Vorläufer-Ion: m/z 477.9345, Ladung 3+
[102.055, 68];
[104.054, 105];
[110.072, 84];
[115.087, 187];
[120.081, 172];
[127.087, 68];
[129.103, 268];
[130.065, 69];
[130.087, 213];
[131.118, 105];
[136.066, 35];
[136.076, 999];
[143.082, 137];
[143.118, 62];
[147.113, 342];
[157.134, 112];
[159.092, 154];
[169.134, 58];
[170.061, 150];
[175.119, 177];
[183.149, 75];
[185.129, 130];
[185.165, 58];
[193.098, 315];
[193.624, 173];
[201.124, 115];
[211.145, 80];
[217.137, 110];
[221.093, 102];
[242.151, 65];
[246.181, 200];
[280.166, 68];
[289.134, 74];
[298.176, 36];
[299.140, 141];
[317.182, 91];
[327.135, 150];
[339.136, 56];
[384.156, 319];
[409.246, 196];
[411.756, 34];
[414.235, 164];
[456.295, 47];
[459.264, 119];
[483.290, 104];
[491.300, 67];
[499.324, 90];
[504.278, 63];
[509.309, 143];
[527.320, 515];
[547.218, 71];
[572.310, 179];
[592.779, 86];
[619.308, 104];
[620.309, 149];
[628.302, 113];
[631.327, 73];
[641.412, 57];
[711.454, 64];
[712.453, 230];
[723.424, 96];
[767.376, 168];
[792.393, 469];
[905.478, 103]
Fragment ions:
147.113	y1 +K
246.181	y2 +V
409.246	y3 +Y
572.310	y4 +Y
792.393	y6 +GY
905.478	y7 +I
317.182	b3 +KTS
414.235	b4 +P
527.320	b5 +L
129.103	y1-H2O
130.087	y1-NH3
509.309	b5-H2O
499.324	a5
280.166	int. SPL-H2O
298.176	int. SPL
384.156	int. GYY
547.218	int. GYYY
136.076	imm Y
Sequence: KTSPLIGYYYVK - 99%
Chemical formula: C70H106N14O18 | Precursor mass error: +0.5 ppm | Matched intensity: 47% | Backbone bonds with an ion: 8 of 11 | Taxon: Paracoccus denitrificans | Order not shown by the fragments: K1-S3, G7-Y8

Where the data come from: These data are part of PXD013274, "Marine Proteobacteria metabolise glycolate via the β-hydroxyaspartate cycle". The sample derives from Paracoccus denitrificans PD1222. The protein sample was treated with trypsin for digestion. MS instrument: Q Exactive.